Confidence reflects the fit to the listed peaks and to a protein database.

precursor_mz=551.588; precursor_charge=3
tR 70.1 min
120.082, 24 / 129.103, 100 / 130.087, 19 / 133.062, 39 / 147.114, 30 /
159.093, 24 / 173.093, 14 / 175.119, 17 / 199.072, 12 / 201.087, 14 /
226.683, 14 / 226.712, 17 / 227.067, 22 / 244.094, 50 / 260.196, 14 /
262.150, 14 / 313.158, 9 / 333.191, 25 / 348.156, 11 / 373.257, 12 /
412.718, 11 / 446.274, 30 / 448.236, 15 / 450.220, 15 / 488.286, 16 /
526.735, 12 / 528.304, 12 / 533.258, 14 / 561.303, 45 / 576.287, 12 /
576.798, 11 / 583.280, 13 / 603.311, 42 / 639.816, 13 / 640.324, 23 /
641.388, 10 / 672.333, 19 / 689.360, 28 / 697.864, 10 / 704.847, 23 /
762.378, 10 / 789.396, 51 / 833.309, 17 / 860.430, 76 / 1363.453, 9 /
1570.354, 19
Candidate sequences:
* EDEQQQALQDIASR with a sodium ion in place of a proton (+21.982 Da) (unlocalised) - strong
Protein match: DNA ligase 3 (LIG3, P49916)
Position in protein: 390-403
Annotation:
  175.119 y1
  262.150 y2
  333.191 y3
  446.274 y4
  583.280 y5
  412.718 y7 2+
  448.236 y8 2+
  576.287 y10 2+
  640.324 y11 2+
  704.847 y12 2+
  227.067 b2-H2O

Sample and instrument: The origin of the sample is Homo sapiens. enzyme=trypsin. The peptide ions were fragmented by HCD; the mass spectrometer was Orbitrap Exploris 480.